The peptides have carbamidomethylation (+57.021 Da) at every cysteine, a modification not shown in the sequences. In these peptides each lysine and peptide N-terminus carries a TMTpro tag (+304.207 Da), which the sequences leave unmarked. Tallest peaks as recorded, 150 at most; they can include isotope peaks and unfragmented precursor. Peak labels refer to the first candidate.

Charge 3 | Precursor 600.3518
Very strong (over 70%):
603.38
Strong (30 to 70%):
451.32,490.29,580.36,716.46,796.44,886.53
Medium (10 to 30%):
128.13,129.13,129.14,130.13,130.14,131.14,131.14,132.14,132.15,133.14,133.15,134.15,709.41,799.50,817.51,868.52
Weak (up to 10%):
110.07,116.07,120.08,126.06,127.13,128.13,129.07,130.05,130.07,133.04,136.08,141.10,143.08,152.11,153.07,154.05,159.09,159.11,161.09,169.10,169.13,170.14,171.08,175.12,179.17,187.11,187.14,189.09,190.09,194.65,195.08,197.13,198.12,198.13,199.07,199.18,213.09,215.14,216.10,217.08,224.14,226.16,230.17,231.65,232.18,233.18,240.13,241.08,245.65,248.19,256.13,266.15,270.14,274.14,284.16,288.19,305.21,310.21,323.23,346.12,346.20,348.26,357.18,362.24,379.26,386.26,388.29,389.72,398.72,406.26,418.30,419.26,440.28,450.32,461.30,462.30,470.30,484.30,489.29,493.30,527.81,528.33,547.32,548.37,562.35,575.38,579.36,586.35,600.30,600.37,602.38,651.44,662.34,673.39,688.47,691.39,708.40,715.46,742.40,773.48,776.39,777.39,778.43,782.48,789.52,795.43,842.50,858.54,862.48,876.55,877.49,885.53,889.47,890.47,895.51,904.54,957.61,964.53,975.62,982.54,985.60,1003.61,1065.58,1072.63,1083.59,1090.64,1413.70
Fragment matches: y1 = 451.32 | y1++ = 226.16 | y2 = 580.36 | y3 = 709.41 | y4 = 796.44 | y4++ = 398.72 | y5 = 895.51 | y6 = 982.54 | y7 = 1083.59 | b1 = 362.24 | b2 = 490.29 | b3 = 603.38 | b4 = 716.46 | b5 = 817.51 | b6 = 904.54 | b7 = 1003.61 | b8 = 1090.64 | y2-H2O = 562.35 | y3-H2O = 691.39 | y3-H2O++ = 346.20 | y4-H2O = 778.43 | y4-H2O++ = 389.72 | y5-H2O = 877.49 | y6-H2O = 964.53 | y7-H2O = 1065.58 | b3-NH3 = 586.35 | b5-H2O = 799.50 | b6-H2O = 886.53 | b7-H2O = 985.60 | b8-H2O = 1072.63 | a2 = 462.30 | a3 = 575.38 | a4 = 688.47 | a5 = 789.52 | a6 = 876.55 | a7 = 975.62 | int SV-CO = 159.11 | int TS-CO = 161.09 | int SV-H2O = 169.10 | int TS-H2O = 171.08 | int SV = 187.11 | int LT-CO = 187.14 | int TS = 189.09 | int LT-H2O = 197.13 | int SE-H2O = 199.07 | int LT = 215.14 | int SE = 217.08 | int SVS-H2O = 256.13 | int SVS = 274.14 | int SEE = 346.12 | intact tag = 305.21 | reporter = 127.13 | reporter = 128.13 | reporter = 128.13 | reporter = 129.13 | reporter = 129.14 | reporter = 130.13 | reporter = 130.14 | reporter = 131.14 | reporter = 131.14 | reporter = 132.14 | reporter = 132.15 | reporter = 133.14 | reporter = 133.15 | reporter = 134.15 | int TS isotope = 190.09 | int LT-H2O isotope = 198.13
Match: GQLLTSVSEEK
Conf.: 0.99
Modified residues: only the fixed ones | Monoisotopic mass: 1798.0333 Da | Source protein: Proenkephalin-B (Pdyn, P06300) | Organism: Rattus norvegicus | Residues whose order the peaks leave open: none

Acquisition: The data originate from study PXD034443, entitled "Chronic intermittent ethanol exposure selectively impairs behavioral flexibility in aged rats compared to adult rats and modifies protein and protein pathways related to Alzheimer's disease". In terms of species, the sample is from Rattus norvegicus. Sample details: material: hippocampus; time: aged (70 weeks old at start); tmt mix: ethanol gavage and water gavage rats; fraction: 4. Peptides were produced with trypsin as the protease. Instrument | Q Exactive HF.